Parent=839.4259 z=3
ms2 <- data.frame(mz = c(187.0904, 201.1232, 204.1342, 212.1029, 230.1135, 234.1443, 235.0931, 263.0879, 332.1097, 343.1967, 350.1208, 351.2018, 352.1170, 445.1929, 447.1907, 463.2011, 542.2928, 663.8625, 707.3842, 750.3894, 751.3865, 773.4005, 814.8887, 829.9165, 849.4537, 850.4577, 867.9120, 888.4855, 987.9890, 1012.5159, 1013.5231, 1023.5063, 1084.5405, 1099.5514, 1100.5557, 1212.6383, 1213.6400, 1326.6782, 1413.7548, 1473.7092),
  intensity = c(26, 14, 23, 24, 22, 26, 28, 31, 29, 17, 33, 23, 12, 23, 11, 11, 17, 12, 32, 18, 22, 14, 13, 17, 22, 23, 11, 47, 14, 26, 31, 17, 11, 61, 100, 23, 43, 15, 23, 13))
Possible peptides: {"(carb)-SVLQALQHAEGDAHQPVIMVDSK": "35%"}
Fragment annotation:
212.1029	b2-H2O
230.1135	b2
234.1443	y2
343.1967	b3
542.2928	b5
814.8887	b15++
888.4855	y8
987.9890	y18++
1023.5063	y19++
1084.5405	b20++

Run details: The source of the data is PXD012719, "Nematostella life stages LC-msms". Organism of origin: Nematostella vectensis. Protein digestion was performed with trypsin. For these measurements the instrument was Q Exactive and fragmentation was done by HCD.